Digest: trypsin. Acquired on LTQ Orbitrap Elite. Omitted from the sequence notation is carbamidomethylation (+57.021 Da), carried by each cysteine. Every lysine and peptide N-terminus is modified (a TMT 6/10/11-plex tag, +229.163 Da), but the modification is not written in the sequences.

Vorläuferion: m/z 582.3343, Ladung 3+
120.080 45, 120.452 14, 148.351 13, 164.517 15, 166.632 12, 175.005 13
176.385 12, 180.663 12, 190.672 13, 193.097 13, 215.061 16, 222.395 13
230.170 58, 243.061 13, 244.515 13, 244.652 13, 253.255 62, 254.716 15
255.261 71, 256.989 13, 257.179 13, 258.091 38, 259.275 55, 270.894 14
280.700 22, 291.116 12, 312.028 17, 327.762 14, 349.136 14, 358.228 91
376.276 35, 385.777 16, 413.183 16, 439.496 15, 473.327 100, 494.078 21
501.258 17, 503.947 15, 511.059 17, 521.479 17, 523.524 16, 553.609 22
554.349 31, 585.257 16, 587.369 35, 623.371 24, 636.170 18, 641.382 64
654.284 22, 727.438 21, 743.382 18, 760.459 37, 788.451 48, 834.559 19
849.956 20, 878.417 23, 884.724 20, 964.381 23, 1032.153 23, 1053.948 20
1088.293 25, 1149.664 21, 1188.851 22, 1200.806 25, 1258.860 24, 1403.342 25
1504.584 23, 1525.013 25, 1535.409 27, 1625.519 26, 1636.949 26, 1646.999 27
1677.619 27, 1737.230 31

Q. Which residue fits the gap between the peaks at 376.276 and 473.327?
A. Between the peaks lies a gap of 97.051, matching proline (P), for which the residue mass is 97.053.

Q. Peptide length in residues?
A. Number of residues: 11.

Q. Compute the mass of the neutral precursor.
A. 1743.981 Da, found by subtracting 1.00728 from the m/z and multiplying the difference by 3.

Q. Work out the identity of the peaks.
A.
m/z 376.276: y1 +K
m/z 473.327: y2 +P
m/z 587.369: y3 +N
m/z 358.228: b1 +Q
m/z 554.349: b3 +PV
m/z 641.382: b4 +S
m/z 788.451: b5 +F
m/z 623.371: b4-H2O
m/z 760.459: a5
m/z 120.080: imm. F
m/z 230.170: tag ion

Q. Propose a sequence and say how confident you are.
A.
1. QPVSFPCINPK - 99%

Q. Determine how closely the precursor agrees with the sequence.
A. Compared with the calculated m/z (582.3322), the error amounts to +3.6 ppm.